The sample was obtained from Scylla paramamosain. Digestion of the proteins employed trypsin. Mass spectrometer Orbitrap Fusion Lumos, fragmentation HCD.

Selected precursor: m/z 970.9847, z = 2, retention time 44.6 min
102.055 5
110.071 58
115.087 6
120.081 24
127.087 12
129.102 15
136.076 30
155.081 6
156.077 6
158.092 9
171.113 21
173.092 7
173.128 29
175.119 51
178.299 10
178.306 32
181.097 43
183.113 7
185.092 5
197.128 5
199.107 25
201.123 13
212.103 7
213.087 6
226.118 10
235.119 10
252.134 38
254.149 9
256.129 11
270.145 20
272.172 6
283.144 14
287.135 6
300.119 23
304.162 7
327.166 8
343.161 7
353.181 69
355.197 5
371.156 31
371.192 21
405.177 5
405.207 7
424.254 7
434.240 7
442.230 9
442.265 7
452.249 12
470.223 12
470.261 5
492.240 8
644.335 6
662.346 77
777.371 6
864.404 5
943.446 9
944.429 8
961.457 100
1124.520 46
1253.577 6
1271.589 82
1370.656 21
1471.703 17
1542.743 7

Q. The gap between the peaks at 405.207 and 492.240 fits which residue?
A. The interval measures 87.033 and matches serine (S), residue mass 87.032.

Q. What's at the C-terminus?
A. Arginine, written R.

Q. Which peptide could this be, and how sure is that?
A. SIPTATVFYPSDAVSTER
Probability: 99%
Alternatives: -

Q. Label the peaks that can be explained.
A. y9+ (961.457); y11+ (1271.589); y6+ (662.346); y1+ (175.119); y10+ (1124.520); internal PT-H2O (181.097); internal PTA-H2O (252.134); internal PSDA (371.156); Imm-Y (136.076); a2+ (173.128); internal PT (199.107); Imm-F (120.081); internal PSD (300.119); internal AV (171.113); y12+ (1370.656); internal PTAT (371.192); internal PTA (270.145); y13+ (1471.703); b2+ (201.123); b5-H2O+ (452.249); internal PSDAV (470.223); y9-H2O+ (943.446); y1-NH3+ (158.092); y4+ (492.240); y9-NH3+ (944.429); y3+ (405.207); a5+ (442.265); internal TA (173.092); b2-H2O+ (183.113); y2+ (304.162); y14+ (1542.743); y2-NH3+ (287.135); internal TA-H2O (155.081); y11-H2O+ (1253.577); y6-H2O+ (644.335); y7+ (777.371); b5+ (470.261); Imm-E (102.055); internal PS (185.092); y8+ (864.404)

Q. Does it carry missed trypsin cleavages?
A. No, none.